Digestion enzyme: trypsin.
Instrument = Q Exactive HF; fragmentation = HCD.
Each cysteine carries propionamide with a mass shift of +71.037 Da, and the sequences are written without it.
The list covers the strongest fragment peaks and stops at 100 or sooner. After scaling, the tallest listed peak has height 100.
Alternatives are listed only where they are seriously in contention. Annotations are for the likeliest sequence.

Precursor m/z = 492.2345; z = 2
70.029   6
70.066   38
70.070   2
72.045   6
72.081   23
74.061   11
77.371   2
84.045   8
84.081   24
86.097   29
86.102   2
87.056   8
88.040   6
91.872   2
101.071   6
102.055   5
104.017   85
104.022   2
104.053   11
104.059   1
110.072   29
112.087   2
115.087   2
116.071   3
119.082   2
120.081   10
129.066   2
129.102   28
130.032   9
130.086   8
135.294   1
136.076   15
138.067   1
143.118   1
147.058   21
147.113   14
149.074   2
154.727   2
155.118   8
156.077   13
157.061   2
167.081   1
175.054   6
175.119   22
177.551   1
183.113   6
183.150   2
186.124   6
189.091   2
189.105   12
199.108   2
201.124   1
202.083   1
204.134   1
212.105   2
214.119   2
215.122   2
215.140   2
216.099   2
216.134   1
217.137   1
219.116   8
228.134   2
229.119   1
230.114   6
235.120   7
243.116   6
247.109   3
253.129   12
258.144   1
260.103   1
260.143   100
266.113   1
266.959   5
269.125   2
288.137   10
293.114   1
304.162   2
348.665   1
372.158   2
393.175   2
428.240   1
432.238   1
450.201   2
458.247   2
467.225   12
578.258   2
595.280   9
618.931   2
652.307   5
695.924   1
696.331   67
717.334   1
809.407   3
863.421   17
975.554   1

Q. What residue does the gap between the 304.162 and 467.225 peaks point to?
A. The residue matching the gap of 163.063 is tyrosine (Y), residue mass 163.063.

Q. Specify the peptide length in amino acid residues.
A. 7 residues.

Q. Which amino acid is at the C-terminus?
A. R, that is, arginine.

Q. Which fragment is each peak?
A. 175.119 y1+ +R, 304.162 y2+ +E, 467.225 y3+ +Y, 595.280 y4+ +Q, 696.331 y5+ +T, 348.665 y5++, 809.407 y6+ +I, 288.137 b2+ +CI, 450.201 y3-NH3+, 578.258 y4-NH3+, 147.058 a1+, 260.143 a2+, 393.175 internal TQY, 74.061 imm. T, 84.045 imm. E-H2O, 86.097 imm. L/I, 101.071 imm. Q, 102.055 imm. E, 112.087 imm. R-NH3, 136.076 imm. Y

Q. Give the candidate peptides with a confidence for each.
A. CITQYER
Reliability: 99%

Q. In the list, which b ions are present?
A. b2.

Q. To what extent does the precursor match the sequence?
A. The deviation from the calculated m/z of 492.2344 is +0.2 ppm.

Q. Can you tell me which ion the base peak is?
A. For m/z 260.143, the assignment is a2+: the first 2 residues (CI), charge 1+, minus CO.